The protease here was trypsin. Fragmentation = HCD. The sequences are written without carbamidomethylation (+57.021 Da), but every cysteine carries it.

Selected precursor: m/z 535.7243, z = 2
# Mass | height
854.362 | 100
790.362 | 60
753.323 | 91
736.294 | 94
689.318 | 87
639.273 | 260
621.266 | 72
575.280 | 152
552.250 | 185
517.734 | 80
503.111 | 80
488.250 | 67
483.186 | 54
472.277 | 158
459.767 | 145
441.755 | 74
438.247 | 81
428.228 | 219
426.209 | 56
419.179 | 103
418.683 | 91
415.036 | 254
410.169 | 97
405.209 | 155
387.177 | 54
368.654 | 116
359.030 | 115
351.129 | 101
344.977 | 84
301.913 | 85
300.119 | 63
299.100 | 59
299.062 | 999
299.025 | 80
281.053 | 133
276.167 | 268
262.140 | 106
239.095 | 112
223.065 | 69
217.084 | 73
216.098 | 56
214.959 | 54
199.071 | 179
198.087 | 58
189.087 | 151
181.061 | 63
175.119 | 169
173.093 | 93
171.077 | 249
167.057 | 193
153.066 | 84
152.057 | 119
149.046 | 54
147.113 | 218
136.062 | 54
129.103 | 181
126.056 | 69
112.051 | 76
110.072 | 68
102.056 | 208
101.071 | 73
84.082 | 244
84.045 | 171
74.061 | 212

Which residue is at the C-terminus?
R, that is, arginine.

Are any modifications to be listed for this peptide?
Yes. Modification entry: oxidation on M6.

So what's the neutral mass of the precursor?
Taking the proton mass 1.00728 off the m/z and then multiplying by 2 gives 1069.434 Da.

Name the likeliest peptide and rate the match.
ESTNSM[+15.9949]ETR
Confidence: very high, 99%
Next best: none

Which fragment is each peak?
- 74.061: T immonium
- 84.045: E-H2O immonium
- 102.056: a1
- 175.119: y1
- 189.087: a2
- 199.071: b2-H2O
- 217.084: b2
- 276.167: y2
- 300.119: b3-H2O
- 368.654: y6-NH3^2
- 405.209: y3
- 418.683: y7-H2O^2
- 419.179: y7-NH3^2
- 488.250: y4-CH4SO
- 552.250: y4
- 575.280: y5-CH4SO
- 621.266: y5-H2O
- 639.273: y5
- 689.318: y6-CH4SO
- 736.294: y6-NH3
- 753.323: y6
- 854.362: y7

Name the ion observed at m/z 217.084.
You are looking at b2 at m/z 217.084, which corresponds to the first 2 residues (ES), charge 1+.

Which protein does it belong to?
Prefoldin subunit 3 (VBP1, P61758), residues 96 to 104.

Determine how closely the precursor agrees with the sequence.
Theoretical m/z = 535.7246, thus error = -0.5 ppm.

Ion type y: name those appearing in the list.
y1, y2, y3, y4, y5, y6 and y7.